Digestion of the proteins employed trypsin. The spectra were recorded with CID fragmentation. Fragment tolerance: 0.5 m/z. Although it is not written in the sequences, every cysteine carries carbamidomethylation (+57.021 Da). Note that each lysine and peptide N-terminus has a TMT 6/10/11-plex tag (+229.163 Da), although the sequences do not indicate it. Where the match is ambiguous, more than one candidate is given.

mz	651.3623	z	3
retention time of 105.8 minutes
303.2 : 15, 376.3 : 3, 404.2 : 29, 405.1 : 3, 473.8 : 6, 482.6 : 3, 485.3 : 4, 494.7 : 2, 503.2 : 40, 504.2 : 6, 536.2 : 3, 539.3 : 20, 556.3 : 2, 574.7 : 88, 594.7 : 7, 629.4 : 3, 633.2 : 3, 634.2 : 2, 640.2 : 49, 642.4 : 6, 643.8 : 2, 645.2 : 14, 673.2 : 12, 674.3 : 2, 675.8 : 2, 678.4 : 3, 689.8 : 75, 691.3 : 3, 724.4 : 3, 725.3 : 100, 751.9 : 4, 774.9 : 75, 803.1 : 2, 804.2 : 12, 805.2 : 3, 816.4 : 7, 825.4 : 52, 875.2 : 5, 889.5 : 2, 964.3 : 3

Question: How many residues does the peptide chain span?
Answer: A total of 15 residues.

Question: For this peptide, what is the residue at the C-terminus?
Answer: The residue is arginine (R).

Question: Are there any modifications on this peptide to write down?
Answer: No, nothing to report.

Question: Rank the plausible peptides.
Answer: EELYTVLAMVAVTQR
Conf.: firm
Could also be: none

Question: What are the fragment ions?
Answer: 725.3 (b11^2) | 574.7 (b8^2) | 689.8 (b10^2) | 774.9 (b12^2) | 825.4 (b13^2) | 640.2 (b9^2) | 503.2 (y4) | 404.2 (y3) | 539.3 (b7^2) | 303.2 (y2) | 645.2 (precursor-H2O^3) | 804.2 (y7) | 673.2 (y6) | 594.7 (y11^2) | 504.2 (y4 13C) | 485.3 (y4-H2O) | 405.1 (y3 13C) | 805.2 (y7 13C) | 889.5 (b14^2) | 556.3 (y5-H2O) | 674.3 (y6 13C) | 494.7 (y9^2)

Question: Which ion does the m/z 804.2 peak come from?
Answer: The signal at m/z 804.2 corresponds to y7, namely the last 7 residues (MVAVTQR), charge 1+.